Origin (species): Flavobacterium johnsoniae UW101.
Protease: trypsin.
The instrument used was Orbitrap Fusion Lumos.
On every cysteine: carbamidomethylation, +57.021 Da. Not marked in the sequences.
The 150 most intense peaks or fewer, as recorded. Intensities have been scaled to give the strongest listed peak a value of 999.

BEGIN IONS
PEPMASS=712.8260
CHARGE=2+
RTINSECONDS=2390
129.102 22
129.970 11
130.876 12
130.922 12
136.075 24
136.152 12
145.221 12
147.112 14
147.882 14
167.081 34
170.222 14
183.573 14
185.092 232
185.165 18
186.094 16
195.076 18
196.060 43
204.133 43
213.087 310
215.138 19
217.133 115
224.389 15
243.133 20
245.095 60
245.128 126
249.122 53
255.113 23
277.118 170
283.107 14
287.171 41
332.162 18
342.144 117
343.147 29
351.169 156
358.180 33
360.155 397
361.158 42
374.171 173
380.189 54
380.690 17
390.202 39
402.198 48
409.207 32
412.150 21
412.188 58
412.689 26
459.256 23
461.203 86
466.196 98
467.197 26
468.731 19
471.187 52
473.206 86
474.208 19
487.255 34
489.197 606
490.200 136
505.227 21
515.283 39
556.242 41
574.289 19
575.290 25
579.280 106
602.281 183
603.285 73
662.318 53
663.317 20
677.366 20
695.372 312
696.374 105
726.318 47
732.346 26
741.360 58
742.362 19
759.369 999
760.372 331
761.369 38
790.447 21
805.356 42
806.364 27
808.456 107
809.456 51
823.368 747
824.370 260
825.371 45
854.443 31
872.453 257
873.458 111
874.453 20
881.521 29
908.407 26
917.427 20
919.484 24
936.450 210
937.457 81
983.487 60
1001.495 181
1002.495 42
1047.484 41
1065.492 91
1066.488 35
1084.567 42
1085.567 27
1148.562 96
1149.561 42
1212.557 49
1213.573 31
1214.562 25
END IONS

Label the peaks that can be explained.
129.102 y1-H2O
147.112 y1
185.092 a2
186.094 a2+i
195.076 b2-H2O
204.133 y2
213.087 b2
215.138 int(EL-CO)
217.133 int(PF-CO)
243.133 int(EL)
245.095 int(PM[Oxidation])
245.128 int(PF)
249.122 int(FE-CO)
277.118 int(FE)
287.171 y3-CH4SO
332.162 a3
342.144 b3-H2O
343.147 b3-H2O+i
351.169 y3
358.180 int(LPM[Oxidation])
360.155 b3
361.158 b3+i
374.171 int(PFE)
380.189 y7-CH4SO²⁺
380.690 y7-CH4SO²⁺+i
390.202 int(FEL)
402.198 y4-CH4SO
412.188 y7²⁺
412.689 y7²⁺+i
461.203 a4
466.196 y4
467.197 y4+i
468.731 y8²⁺
471.187 b4-H2O
473.206 int(PM[Oxidation]ID)
474.208 int(PM[Oxidation]ID)+i
487.255 int(PFEL)
489.197 b4
490.200 b4+i
515.283 y5-CH4SO
574.289 a5
579.280 y5
602.281 b5
603.285 b5+i
662.318 y6-CH4SO
663.317 y6-CH4SO+i
726.318 y6
759.369 y7-CH4SO
760.372 y7-CH4SO+i
761.369 y7-CH4SO+2i
805.356 y7-H2O
806.364 y7-H2O+i
823.368 y7
824.370 y7+i
825.371 y7+2i
872.453 y8-CH4SO
873.458 y8-CH4SO+i
936.450 y8
937.457 y8+i
1001.495 y9-CH4SO
1002.495 y9-CH4SO+i
1047.484 y9-H2O
1065.492 y9
1066.488 y9+i
1148.562 y10-CH4SO
1149.561 y10-CH4SO+i
1212.557 y10

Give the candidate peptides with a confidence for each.
* DPFELPM[Oxidation]IDM[Oxidation]GK, 99%